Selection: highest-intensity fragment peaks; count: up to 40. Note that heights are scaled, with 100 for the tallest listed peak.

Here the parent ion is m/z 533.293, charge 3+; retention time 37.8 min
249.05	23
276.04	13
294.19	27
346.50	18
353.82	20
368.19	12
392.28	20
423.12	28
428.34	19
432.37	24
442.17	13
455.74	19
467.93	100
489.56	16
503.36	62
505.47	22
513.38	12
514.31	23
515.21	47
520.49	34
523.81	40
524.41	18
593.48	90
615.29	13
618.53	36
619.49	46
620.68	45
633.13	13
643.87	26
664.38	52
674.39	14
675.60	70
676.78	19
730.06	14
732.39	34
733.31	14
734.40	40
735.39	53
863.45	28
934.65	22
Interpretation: TFKPFIEAAGIEFK
Probability correct: 0.99
Other contenders: nothing close
Chemical formula: C78H116N16O20
Bond coverage: 8 of 13
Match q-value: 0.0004
Stretches of unproven order: T1-F2, K3-F5, G10-I11, F13-K14
Ions assigned:
b8++ 467.93
y5 593.48
y12++ 675.60
b9++ 503.36
y7 735.39
y6 664.38
b6 734.40
y3 423.12
b7 863.45
y2 294.19
b12-H2O++ 643.87
b7++ 432.37
b2 249.05
y9++ 489.56
y7++ or b6++ 368.19

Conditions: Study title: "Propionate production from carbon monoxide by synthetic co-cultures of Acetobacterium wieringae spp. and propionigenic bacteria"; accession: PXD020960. The study covers Acetobacterium wieringae and Anaerotignum neopropionicum DSM 3847. The peptides come from proteins digested with trypsin. Tandem mass spectra were obtained on LTQ Orbitrap by means of CID fragmentation. Fragments were measured at unit resolution, so match them within 0.5 m/z.